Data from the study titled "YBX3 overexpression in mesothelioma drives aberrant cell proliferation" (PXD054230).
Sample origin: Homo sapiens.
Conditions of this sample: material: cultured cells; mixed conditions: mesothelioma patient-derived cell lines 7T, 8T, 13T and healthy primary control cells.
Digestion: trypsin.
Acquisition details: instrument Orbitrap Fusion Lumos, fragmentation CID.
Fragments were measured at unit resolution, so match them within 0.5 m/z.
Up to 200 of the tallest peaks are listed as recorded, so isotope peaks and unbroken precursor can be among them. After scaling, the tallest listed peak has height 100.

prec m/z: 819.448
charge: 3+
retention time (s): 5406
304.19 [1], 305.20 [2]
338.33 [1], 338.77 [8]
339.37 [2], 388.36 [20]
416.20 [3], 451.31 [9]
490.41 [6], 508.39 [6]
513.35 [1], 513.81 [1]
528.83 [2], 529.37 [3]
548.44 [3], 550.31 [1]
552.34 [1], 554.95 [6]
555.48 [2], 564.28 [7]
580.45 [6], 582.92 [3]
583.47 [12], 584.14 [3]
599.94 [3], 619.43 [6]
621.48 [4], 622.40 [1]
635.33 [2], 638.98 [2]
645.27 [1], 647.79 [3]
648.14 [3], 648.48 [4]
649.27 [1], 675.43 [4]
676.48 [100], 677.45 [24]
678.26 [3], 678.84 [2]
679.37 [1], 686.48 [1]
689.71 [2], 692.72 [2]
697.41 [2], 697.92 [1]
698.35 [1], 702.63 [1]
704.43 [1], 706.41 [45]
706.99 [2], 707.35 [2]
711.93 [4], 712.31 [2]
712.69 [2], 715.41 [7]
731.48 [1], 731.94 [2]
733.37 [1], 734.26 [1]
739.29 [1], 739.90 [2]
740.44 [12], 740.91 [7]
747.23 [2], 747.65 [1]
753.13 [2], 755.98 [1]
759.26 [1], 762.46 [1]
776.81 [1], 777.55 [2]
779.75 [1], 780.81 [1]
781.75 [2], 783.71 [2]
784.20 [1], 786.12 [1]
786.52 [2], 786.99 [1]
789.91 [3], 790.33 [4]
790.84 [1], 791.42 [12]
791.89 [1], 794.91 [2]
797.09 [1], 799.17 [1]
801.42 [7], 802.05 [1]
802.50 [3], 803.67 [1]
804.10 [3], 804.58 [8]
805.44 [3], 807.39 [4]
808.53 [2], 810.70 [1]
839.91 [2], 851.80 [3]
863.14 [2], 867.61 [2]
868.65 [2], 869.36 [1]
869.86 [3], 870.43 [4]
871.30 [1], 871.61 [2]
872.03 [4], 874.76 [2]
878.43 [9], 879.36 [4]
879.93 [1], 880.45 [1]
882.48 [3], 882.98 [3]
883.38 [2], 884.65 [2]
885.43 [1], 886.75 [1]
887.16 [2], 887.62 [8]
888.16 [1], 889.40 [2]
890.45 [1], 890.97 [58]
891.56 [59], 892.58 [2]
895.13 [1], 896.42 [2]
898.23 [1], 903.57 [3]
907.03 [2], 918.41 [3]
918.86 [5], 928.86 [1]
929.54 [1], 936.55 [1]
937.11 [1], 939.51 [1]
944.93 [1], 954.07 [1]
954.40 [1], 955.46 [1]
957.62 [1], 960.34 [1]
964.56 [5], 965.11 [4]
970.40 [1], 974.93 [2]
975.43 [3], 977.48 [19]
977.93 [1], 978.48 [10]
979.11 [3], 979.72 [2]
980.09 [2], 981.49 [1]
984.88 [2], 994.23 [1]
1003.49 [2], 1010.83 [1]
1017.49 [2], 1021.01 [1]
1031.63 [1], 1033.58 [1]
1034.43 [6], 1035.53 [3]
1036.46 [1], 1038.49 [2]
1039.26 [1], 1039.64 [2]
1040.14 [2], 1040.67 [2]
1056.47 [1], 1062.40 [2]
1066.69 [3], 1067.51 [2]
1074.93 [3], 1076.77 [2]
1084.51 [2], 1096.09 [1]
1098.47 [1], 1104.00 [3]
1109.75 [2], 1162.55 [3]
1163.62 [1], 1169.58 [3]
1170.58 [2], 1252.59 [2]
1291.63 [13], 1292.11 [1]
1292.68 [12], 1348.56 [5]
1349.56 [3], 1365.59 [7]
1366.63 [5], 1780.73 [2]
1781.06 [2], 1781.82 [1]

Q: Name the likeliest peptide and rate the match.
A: (+42.01)-MELLGEYVGQEGK(+304.21)PQK(+304.21)
How sure: 99%

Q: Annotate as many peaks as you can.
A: 338.77 y3^2+, 388.36 a3, 416.20 b3, 451.31 y1, 529.37 b4, 554.95 y4^2+, 583.47 y5^2+, 676.48 y3, 677.45 y3 M+1, 697.41 b6-H2O, 711.93 y7^2+, 715.41 b6, 740.44 y8^2+, 789.91 y9^2+, 878.43 b7, 879.36 b7 M+1, 890.97 b13^2+, 964.56 y12^2+, 977.48 b8, 1034.43 b9, 1035.53 b9 M+1, 1162.55 b10, 1163.62 b10 M+1, 1291.63 b11, 1348.56 b12, 1349.56 b12 M+1

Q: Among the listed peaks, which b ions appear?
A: b3, b4, b6, b7, b8, b9, b10, b11, b12 and b13.

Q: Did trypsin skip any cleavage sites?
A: The peptide contains none.